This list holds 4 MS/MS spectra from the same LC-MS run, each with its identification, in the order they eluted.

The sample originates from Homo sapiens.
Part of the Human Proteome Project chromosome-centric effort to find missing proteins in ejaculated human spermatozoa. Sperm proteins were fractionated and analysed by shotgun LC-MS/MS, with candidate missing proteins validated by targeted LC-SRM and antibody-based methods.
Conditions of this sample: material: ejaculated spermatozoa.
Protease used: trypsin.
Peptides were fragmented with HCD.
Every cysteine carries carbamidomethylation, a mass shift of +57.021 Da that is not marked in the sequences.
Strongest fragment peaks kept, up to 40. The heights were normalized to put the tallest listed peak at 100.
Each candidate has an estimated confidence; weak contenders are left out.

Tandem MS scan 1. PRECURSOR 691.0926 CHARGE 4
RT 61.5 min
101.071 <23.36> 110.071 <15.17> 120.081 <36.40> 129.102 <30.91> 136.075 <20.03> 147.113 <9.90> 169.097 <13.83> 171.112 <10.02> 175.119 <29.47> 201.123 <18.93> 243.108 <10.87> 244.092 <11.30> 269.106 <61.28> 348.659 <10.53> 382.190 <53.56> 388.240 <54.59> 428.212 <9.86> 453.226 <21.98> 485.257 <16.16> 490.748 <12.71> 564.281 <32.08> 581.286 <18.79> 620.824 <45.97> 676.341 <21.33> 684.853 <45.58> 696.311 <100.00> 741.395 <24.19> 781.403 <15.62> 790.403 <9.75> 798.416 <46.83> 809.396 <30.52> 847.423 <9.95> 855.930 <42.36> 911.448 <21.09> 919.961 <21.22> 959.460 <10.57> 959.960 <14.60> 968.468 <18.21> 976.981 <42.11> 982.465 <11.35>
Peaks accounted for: 175.119 is y1, 388.240 is y3, 490.748 is y8++, 564.281 is y9++, 620.824 is y10++, 684.853 is y11++, 741.395 is y12++, 798.416 is y13++, 855.930 is y14++, 919.961 is y15++, 976.981 is y16++, 269.106 is b2, 382.190 is b3, 453.226 is b4, 581.286 is b5, 696.311 is b6, 348.659 is b6++, 809.396 is b7, 485.257 is y4-H2O, 676.341 is y11-NH3++, 847.423 is y14-NH3++, 911.448 is y15-NH3++, 968.468 is y16-NH3++, 781.403 is a7, 243.108 is int. NQ, 244.092 is int. QD, 428.212 is int. IAQD, 101.071 is imm(Q), 110.071 is imm(H), 120.081 is imm(F), 136.075 is imm(Y)
Top hit: MHIAQDINQDNLQLFLNSYN(deam)GRR, probability 0.90; alternatively MHIAQDINQDNLQLFLN(deam)SYNGRR, probability 0.10
Same sequence; the site is what is uncertain.
Elemental formula: C118H185N37O38S; Protein: Protein NDRG3 (NDRG3, Q9UGV2); Residues the ladder does not order: M1-H2, L16-N20, G21-R22

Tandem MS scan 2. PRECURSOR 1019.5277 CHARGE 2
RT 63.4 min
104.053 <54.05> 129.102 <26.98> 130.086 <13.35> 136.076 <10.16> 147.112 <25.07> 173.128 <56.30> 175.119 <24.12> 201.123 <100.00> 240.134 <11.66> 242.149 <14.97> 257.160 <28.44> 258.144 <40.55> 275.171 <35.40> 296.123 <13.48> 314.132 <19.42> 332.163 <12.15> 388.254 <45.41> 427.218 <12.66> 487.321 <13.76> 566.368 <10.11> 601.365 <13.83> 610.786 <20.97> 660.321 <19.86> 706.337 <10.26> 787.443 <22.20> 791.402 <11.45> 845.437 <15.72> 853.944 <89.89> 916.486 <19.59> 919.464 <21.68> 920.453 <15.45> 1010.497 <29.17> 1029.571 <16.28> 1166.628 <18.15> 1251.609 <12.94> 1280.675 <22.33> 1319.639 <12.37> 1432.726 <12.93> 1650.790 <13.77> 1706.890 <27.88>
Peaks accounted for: 147.112 is y1, 275.171 is y2, 388.254 is y3, 487.321 is y4, 601.365 is y5, 787.443 is y6, 916.486 is y7, 1029.571 is y8, 1166.628 is y9, 1280.675 is y10, 1706.890 is y14, 853.944 is y14++, 919.464 is y15++, 201.123 is b2, 332.163 is b3, 1251.609 is b11, 1650.790 is b14, 129.102 is y1-H2O, 130.086 is y1-NH3, 257.160 is y2-H2O, 258.144 is y2-NH3, 845.437 is y14-NH3++, 173.128 is a2, 242.149 is int. LQ, 296.123 is int. PSE-H2O, 314.132 is int. PSE, 427.218 is int. PSEI, 104.053 is imm(M)
Top hit: SLMPSEINHLEWNVLQK, probability 0.99
Elemental formula: C91H144N24O27S; Residues the ladder does not order: S1-L2, P4-I7

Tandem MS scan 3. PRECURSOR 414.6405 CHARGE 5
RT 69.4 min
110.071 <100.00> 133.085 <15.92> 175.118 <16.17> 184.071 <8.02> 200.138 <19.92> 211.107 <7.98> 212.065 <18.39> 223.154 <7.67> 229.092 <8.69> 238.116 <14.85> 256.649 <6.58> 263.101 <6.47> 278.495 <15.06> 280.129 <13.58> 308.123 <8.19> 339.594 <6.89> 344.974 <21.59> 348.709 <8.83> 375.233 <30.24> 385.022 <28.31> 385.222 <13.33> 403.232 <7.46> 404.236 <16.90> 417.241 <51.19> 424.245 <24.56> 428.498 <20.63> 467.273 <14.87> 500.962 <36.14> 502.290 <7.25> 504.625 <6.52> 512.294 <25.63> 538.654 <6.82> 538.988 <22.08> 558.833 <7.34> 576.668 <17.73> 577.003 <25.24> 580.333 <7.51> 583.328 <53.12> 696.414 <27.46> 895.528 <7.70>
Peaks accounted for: 175.118 is y1, 375.233 is y3, 512.294 is y4, 256.649 is y4++, 583.328 is y5, 696.414 is y6, 348.709 is y6++, 417.241 is y7++, 278.495 is y7+++, 502.290 is y9++, 558.833 is y10++, 500.962 is y13+++, 538.654 is y14+++, 576.668 is y15+++, 229.092 is b2, 212.065 is b2-NH3, 110.071 is imm(H), 577.003 is y15+++ isotope
Top hit: NNLNLLRDLAVHIAHSLR, probability 0.99
Elemental formula: C90H153N31O25; Protein: Alanyl-tRNA editing protein Aarsd1 (AARSD1, Q9BTE6); Residues the ladder does not order: L6-D8, A10-V11, S16-L17

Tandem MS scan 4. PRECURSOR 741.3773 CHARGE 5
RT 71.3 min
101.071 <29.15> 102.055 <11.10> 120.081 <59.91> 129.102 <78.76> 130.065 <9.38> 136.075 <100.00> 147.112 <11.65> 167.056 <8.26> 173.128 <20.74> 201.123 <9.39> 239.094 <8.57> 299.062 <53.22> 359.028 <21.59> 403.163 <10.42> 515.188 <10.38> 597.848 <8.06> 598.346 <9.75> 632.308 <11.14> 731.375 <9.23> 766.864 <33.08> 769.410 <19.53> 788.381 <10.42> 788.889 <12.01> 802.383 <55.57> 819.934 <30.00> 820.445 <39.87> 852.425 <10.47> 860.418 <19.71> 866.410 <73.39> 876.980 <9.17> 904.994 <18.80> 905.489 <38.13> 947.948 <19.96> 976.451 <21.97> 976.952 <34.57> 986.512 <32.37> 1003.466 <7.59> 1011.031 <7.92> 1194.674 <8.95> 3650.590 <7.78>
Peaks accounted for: 147.112 is y1, 1194.674 is y11, 597.848 is y11++, 769.410 is y14++, 819.934 is y15++, 904.994 is y17++, 986.512 is y18++, 632.308 is b5, 731.375 is b6, 860.418 is b7, 766.864 is b12++, 802.383 is b13++, 866.410 is b14++, 947.948 is b15++, 976.451 is b16++, 129.102 is y1-H2O, 403.163 is int. ELC, 101.071 is imm(Q), 102.055 is imm(E), 136.075 is imm(Y), 598.346 is y11++ isotope, 905.489 is y17++ isotope, 976.952 is b16++ isotope
Top hit: TYRPNVELCRDQAQYGLTDEVHQLEATIAALK, probability 0.90
Elemental formula: C160H256N46O53S; Protein: Tektin-2 (TEKT2, Q9UIF3); Residues the ladder does not order: T1-N5, L8-Q12, D19-V21, H22-L31